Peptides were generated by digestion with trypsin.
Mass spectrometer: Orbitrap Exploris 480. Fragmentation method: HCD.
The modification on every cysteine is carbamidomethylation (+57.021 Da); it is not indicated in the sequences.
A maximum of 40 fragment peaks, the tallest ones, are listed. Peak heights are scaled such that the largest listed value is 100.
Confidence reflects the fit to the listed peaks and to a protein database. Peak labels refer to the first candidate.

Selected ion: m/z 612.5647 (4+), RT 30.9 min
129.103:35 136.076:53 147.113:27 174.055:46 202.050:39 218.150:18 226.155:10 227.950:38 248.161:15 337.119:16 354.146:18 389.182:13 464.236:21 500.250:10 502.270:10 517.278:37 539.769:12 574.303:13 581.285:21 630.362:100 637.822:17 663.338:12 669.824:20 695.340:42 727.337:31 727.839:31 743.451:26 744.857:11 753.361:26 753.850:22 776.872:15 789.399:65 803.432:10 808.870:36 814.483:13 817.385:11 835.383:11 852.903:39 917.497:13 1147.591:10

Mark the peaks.
630.362 = b5 | 789.399 = y7 | 136.076 = imm Y | 852.903 = y15^2 | 517.278 = b4 | 808.870 = y14-NH3^2 | 129.103 = y1-H2O | 147.113 = y1 | 743.451 = b6 | 753.361 = y13^2 | 464.236 = y4 | 248.161 = y2 | 917.497 = y8 | 814.483 = b7 | 389.182 = int(PYQ) | 574.303 = y10^2 | 817.385 = y14^2 | 1147.591 = y10 | 226.155 = b2 | 500.250 = b4-NH3 | 502.270 = int(PYQL)

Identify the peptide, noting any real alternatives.
KPYQLIAQDNETEKPLDSETK
Posterior probability: 0.99

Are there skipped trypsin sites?
Missed sites: 0.

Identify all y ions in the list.
y1, y2, y4, y7, y8, y10, y13, y14 and y15.